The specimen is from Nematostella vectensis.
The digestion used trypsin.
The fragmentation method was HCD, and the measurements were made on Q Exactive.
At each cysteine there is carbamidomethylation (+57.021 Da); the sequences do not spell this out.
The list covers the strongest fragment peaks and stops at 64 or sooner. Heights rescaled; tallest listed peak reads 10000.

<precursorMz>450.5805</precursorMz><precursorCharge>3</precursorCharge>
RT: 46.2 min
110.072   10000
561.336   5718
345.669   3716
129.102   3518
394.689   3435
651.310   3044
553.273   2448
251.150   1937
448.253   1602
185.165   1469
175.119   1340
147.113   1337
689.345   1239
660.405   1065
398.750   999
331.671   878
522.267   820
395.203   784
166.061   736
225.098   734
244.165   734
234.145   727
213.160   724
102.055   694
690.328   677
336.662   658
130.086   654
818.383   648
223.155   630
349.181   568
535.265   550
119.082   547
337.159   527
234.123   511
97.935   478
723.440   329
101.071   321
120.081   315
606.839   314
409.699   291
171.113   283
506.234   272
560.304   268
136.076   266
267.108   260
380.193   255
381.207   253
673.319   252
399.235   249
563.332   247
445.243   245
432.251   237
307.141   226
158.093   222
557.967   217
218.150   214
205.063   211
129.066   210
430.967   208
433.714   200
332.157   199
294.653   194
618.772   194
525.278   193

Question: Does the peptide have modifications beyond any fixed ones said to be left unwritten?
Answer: No reportable modification.

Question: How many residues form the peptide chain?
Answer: 12 amino acid residues.

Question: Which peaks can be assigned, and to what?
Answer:
- y1, 175.12
- y3, 349.18
- y4, 448.25
- y5, 561.34
- y6, 660.41
- y7^2, 399.24
- y11^2, 606.84
- b2, 225.10
- b5, 553.27
- b6, 690.33
- b6^2, 345.67
- b7^2, 395.20
- y1-NH3, 158.09
- y3-NH3, 332.16
- b5-H2O, 535.27
- b6-H2O^2, 336.66
- b6-NH3^2, 337.16
- a5, 525.28
- internal VI-CO, 185.17
- internal VI, 213.16
- imm H, 110.07

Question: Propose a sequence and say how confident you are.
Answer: HSTINHVIVSSR
Confidence in the match: firm

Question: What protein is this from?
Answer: Protein zwilch (NEMVEDRAFT_v1g246928, A7SRF7), residues 207 to 218.

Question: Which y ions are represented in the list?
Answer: y1, y3, y4, y5, y6, y7 and y11.